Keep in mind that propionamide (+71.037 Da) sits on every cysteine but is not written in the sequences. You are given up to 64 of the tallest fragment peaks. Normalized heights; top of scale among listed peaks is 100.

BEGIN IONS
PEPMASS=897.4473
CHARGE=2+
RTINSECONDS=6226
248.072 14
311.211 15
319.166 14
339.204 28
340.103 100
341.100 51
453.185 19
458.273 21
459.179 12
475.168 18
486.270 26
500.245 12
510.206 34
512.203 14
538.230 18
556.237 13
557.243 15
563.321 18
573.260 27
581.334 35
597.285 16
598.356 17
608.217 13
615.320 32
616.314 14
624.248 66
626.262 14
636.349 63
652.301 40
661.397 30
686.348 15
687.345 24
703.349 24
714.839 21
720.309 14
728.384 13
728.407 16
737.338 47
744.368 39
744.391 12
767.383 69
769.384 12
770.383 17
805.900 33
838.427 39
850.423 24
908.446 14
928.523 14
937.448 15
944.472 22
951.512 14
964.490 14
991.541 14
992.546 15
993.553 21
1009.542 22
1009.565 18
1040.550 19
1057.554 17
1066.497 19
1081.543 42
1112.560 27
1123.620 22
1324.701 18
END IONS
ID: EIPQLFESLLNGLM[Oxidation]C
ID confidence: 99%
Next best: -
Modified residues: oxidation on M14
Monoisotopic mass: 1792.8739 Da
Mass error: +3.4 ppm
Protein's organism: Homo sapiens
Precursor neutral mass: 1792.880 Da
Residues the ladder does not order: E1-L5, M14-C15
Peak identities: 340.103 y2; 453.185 y3; 510.206 y4; 624.248 y5; 737.338 y6; 850.423 y7; 937.448 y8; 1066.497 y9; 581.334 b5; 728.407 b6; 944.472 b8; 1057.554 b9; 720.309 y6-NH3; 563.321 b5-H2O; 1040.550 b9-NH3; 1324.701 b12-NH3; 339.204 internal-IPQ; 486.270 internal-PQLF; 615.320 internal-PQLFE

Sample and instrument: This sample is of Homo sapiens origin. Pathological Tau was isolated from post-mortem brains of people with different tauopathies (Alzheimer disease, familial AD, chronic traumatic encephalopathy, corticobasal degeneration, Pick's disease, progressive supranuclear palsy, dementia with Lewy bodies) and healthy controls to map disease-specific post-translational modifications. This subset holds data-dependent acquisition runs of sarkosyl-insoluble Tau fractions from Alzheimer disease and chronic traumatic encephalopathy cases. Conditions of this sample: material: cerebral cortex; clinical group: chronic traumatic encephalopathy; extract: sarkosyl-insoluble fraction. Digestion: trypsin. The instrument was timsTOF Pro.